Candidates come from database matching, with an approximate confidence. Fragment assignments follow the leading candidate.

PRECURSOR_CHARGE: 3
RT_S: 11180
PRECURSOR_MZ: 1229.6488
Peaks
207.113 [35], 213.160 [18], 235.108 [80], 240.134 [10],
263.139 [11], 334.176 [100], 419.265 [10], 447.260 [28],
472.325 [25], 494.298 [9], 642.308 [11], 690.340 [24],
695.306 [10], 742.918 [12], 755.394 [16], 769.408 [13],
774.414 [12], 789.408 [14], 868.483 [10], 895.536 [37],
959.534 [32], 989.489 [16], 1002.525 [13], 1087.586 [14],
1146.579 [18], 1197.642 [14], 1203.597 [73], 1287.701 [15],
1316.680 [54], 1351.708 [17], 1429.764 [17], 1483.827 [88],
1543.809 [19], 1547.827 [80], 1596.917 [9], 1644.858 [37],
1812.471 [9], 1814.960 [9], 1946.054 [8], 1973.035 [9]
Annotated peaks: 472.325 y4, 959.534 y8, 1087.586 y9 +Q, 1351.708 y11 +TY, 1547.827 y13 +PV, 774.414 y13^2+, 235.108 b2 +AY, 334.176 b3 +V, 447.260 b4 +L, 989.489 b9, 895.536 y8-64, 1287.701 y11-64, 1483.827 y13-64, 1596.917 y14-64, 207.113 a2, 419.265 a4, 213.160 internal VL, 263.139 internal YV
Best candidate: AYVLIDEQGLVLLSYSDFLPVTYQPM(+15.99)KDLLAR
Confidence: 0.90
Molecular formula: C171H268N38O50S; Calculated mass: 3685.9317 Da; Error: -1.9 ppm; Cleavages seen: 9 of 31; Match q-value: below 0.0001; Source protein: thioredoxin-dependent peroxiredoxin (bcp-2, Q8KAZ7); Species: Chlorobaculum tepidum; Order not shown by the fragments: A1-Y2, I5-G9, L10-L19, P20-V21, T22-Y23, P25-D28, L29-R32

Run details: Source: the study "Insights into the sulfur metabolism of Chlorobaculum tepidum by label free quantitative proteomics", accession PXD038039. Sample species: Chlorobaculum tepidum TLS. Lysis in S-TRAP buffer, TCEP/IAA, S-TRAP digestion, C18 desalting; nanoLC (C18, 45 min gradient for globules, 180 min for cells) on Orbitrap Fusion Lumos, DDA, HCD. Protease: trypsin. The data were collected using HCD fragmentation.